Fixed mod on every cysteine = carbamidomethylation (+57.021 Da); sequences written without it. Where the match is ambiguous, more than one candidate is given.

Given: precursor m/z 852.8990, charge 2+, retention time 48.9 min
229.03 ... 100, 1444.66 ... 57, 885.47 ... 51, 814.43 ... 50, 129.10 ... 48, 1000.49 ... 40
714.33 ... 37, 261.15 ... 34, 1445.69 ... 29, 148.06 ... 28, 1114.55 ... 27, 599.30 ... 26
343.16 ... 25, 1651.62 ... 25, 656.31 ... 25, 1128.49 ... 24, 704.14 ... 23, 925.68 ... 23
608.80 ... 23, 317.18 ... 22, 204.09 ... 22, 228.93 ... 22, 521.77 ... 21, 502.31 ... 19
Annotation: 148.06 -> y1 | 261.15 -> y2 | 317.18 -> b3 | 814.43 -> b8 | 885.47 -> b9 | 1000.49 -> b10 | 1114.55 -> b11 | 1444.66 -> b14 | 599.30 -> b12-H2O^2 | 656.31 -> b13-H2O^2 | 714.33 -> b14-NH3^2 | 343.16 -> int(NDL)
Peptide: KTSPTEGLADNTNDLE [90%]
Theoretical neutral mass: 1703.7850 Da | Matched intensity: 53% | Bond coverage: 7 of 15 | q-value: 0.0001 | Protein match: Plasma membrane calcium-transporting ATPase 3 (ATP2B3, Q16720) | Protein's organism: Homo sapiens | Order not fixed by the main ion series: K1-S3, P4-L8, T12-D14

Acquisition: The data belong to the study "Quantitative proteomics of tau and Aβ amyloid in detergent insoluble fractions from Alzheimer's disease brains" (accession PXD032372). Source organism: Homo sapiens. Digestion enzyme: Lys-N. Which instrument and fragmentation? Orbitrap Eclipse and HCD.